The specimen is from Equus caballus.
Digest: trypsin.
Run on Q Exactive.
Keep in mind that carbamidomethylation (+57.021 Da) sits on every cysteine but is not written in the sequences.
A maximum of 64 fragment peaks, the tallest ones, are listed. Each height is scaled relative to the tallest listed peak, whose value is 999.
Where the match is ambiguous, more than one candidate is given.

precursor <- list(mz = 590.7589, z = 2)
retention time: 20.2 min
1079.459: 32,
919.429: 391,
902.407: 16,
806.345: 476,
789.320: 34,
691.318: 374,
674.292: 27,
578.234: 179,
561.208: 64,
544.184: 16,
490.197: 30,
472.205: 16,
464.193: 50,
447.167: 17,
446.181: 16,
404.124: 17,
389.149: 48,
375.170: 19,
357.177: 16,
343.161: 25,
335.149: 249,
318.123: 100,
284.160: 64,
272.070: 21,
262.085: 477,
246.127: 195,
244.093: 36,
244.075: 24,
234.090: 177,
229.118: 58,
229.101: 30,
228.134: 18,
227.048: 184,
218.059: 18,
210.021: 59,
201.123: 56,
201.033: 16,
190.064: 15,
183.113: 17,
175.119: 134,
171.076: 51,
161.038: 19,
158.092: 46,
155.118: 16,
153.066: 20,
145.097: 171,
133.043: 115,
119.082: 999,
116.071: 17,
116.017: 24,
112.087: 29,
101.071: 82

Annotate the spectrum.
175.119	y1 +R
335.149	y2 +C
464.193	y3 +E
578.234	y4 +N
691.318	y5 +I
806.345	y6 +D
919.429	y7 +I
1079.459	y8 +C
262.085	b2 +TC
375.170	b3 +I
490.197	b4 +D
158.092	y1-NH3
318.123	y2-NH3
446.181	y3-H2O
447.167	y3-NH3
561.208	y4-NH3
674.292	y5-NH3
789.320	y6-NH3
902.407	y7-NH3
244.075	b2-H2O
234.090	a2
201.123	internal ID-CO
228.134	internal IN
229.118	internal ID
244.093	internal NE
343.161	internal DIN
357.177	internal INE
389.149	internal CID
404.124	internal NEC
472.205	internal DINE
112.087	immonium R-NH3
133.043	immonium C(cam)

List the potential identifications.
TCIDINECR [firm, 99%]

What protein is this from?
Fibulin-1 (FBLN1, A0A3Q2GXX5), residues 398 to 406.

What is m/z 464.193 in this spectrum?
The peak at m/z 464.193 is y3: the last 3 residues (ECR), charge 1+.

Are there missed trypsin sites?
No missed sites.

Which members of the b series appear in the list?
b2, b3 and b4.